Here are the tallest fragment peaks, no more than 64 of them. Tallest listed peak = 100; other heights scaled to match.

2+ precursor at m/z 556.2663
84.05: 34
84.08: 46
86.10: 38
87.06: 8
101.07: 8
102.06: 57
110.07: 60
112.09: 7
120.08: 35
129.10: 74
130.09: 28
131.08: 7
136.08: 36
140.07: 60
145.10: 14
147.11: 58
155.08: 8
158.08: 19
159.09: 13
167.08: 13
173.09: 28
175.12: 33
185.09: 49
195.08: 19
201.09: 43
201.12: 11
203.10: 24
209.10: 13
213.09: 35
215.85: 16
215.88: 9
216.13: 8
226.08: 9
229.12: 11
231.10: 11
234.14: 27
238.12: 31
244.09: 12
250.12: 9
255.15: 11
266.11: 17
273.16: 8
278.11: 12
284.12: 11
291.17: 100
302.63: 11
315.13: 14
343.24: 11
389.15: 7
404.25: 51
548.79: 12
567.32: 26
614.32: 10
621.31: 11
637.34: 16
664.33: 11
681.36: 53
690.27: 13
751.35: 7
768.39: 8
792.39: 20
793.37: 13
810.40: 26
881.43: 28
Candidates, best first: {"ETAENYLGSK": "99%"}
PTMs: none
Chemical formula: C47H74N12O19
Calculated mass: 1110.5193 Da
Cleavages seen: 8 of 9
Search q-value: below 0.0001
Source protein: Heat shock protein 70 (EmuJ_001065400, A0A068YL31)
Precursor neutral mass: 1110.518 Da
Order not shown by the fragments: E1-T2
Annotated peaks:
- 84.05: Imm-E-H2O
- 84.08: Imm-K-NH3
- 86.10: Imm-L/I
- 87.06: Imm-N
- 102.06: a1
- 129.10: y1-H2O
- 130.09: y1-NH3
- 136.08: Imm-Y
- 145.10: int(TA-CO)
- 147.11: y1
- 155.08: int(TA-H2O)
- 173.09: int(TA)
- 201.09: int(AE)
- 203.10: a2
- 213.09: b2-H2O
- 216.13: y2-H2O
- 226.08: int(EN-H2O)
- 231.10: b2
- 234.14: y2
- 244.09: int(EN)
- 250.12: int(NY-CO)
- 273.16: y3-H2O
- 278.11: int(NY)
- 284.12: b3-H2O
- 291.17: y3
- 315.13: int(AEN)
- 404.25: y4
- 567.32: y5
- 664.33: y6-NH3
- 681.36: y6
- 690.27: b6-H2O
- 792.39: y7-H2O
- 793.37: y7-NH3
- 810.40: y7
- 881.43: y8

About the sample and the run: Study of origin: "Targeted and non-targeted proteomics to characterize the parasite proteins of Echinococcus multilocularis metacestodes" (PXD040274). Species of origin: Echinococcus multilocularis. Experimental condition: material: metacestode vesicle tissue; method: nanoLC C18, Q Exactive, data-dependent label-free. The proteins underwent trypsin digestion. Peptide fragmentation: HCD.